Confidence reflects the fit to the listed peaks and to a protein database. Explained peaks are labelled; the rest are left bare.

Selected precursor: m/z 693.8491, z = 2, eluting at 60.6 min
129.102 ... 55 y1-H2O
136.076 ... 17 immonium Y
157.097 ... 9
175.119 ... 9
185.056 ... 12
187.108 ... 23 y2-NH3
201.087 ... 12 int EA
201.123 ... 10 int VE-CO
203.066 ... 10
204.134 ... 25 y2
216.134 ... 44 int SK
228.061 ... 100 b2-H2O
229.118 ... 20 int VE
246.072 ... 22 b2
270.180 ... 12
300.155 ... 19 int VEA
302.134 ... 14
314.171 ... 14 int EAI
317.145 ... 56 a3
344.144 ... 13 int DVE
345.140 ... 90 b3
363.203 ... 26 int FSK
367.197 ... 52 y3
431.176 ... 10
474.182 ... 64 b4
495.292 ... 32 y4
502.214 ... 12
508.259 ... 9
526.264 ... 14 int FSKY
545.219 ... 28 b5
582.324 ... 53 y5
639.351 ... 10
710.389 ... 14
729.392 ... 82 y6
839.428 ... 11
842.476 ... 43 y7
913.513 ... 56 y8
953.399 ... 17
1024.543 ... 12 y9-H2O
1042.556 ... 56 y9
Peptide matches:
1. (+43.01)-SDVEAIFSKYGK (99%)
Modifications: carbamylation on the N-terminus
Theoretical neutral mass: 1385.6827 Da
Backbone bonds with an ion: 9 of 11
Neutral mass: 1385.684 Da

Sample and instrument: In terms of species, the sample is from Homo sapiens. The sample: clinical group: histologically normal; time: fetal; material: ovary; extract: basic reversed-phase peptide fractionation; method: basic reversed-phase fractionation, LTQ Orbitrap Elite; fraction: 23. Proteolysis was carried out with trypsin. Fragment ions were generated by HCD.